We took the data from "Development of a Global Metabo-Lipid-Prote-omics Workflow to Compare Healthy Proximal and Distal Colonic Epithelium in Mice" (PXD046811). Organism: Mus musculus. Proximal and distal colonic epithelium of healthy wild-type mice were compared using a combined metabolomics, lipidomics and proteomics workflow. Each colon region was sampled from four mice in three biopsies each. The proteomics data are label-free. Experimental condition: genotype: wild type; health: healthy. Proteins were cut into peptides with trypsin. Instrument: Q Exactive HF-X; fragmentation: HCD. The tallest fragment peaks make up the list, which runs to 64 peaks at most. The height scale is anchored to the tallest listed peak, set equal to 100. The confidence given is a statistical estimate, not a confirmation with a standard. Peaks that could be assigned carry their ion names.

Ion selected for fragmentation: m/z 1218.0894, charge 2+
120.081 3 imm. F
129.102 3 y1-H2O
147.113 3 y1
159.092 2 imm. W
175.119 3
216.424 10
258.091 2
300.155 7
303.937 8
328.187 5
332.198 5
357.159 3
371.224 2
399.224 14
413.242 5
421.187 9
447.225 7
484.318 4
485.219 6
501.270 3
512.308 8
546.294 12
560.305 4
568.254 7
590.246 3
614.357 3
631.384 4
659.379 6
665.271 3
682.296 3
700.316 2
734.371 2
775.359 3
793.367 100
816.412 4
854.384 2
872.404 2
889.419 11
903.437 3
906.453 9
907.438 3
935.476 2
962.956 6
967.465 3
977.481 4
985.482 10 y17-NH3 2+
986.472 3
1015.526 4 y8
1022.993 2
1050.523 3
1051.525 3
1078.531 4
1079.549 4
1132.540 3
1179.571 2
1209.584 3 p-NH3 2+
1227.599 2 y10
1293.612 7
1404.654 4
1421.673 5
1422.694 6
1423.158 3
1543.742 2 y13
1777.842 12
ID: MFIGGLSWQTSPDSLRDYFSK
Estimated confidence: 0.60
Observed mass: 2434.164 Da